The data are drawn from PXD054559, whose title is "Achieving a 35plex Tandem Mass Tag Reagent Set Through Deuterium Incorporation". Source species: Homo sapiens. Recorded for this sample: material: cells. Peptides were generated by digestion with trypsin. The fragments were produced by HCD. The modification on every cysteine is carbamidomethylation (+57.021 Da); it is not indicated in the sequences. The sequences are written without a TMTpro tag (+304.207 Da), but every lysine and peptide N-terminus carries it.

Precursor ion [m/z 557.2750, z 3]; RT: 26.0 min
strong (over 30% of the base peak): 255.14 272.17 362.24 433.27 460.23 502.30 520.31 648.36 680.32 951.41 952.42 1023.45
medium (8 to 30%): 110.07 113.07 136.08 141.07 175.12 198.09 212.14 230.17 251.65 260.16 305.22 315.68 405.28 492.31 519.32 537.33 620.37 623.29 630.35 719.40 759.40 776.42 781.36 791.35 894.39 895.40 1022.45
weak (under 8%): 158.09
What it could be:
1. GASQAGMT[Dehydrated]GYGMPR, probability 75%
Assignments:
- 175.12: y1
- 272.17: y2
- 460.23: y4
- 623.29: y5
- 680.32: y6
- 894.39: y8
- 951.41: y9
- 1022.45: y10
- 362.24: b1
- 433.27: b2
- 520.31: b3
- 648.36: b4
- 719.40: b5
- 776.42: b6
- 158.09: y1-NH3
- 255.14: y2-NH3
- 502.30: b3-H2O
- 630.35: b4-H2O
- 759.40: b6-NH3
- 405.28: a2
- 492.31: a3
- 620.37: a4
- 113.07: int(T[Dehydrated]G-CO)
- 141.07: int(T[Dehydrated]G)
- 136.08: imm(Y)
- 305.22: tag ion